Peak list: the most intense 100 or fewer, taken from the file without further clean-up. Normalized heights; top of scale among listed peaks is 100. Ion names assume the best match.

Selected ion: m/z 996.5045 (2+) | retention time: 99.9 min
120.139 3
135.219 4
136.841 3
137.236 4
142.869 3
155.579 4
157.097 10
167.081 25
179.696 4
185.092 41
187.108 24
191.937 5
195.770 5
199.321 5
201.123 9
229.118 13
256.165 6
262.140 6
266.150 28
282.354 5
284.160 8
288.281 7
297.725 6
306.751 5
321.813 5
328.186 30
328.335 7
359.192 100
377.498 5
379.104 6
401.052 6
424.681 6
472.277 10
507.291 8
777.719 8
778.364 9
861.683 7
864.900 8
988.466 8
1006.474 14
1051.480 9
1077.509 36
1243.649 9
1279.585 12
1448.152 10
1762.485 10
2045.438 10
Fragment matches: 262.140 -> y3 | 359.192 -> y4 | 472.277 -> y5 | 229.118 -> b2 | 328.186 -> b3 | 778.364 -> b7 | 1006.474 -> b9 | 1077.509 -> b10 | 1279.585 -> b12 | 157.097 -> y2-H2O | 988.466 -> b9-H2O | 201.123 -> a2 | 167.081 -> PS-H2O internal | 185.092 -> PS internal | 187.108 -> SV internal | 256.165 -> ALA internal | 266.150 -> PSV-H2O internal | 284.160 -> PSV internal
Matches:
* DLVYAESEVAMALAGLPSVG - 0.90
Theoretical neutral mass: 1990.9921 Da
Error: +1.2 ppm
Explained intensity: 69%
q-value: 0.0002
Protein: Tryptophan synthase beta chain (trpB, A0A2K8U3T7)
Protein's organism: Candidatus Thiodictyon
Neutral mass: 1990.994 Da
Order not shown by the fragments: D1-L2, Y4-S7, E8-V9, M11-A12, L13-G15, S18-G20

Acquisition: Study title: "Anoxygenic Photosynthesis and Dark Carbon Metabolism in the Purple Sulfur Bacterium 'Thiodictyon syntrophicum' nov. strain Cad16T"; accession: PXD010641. The origin of the sample is Candidatus Thiodictyon syntrophicum str. Cad16. Digestion protease: trypsin. Instrument and fragmentation method: Q Exactive, HCD.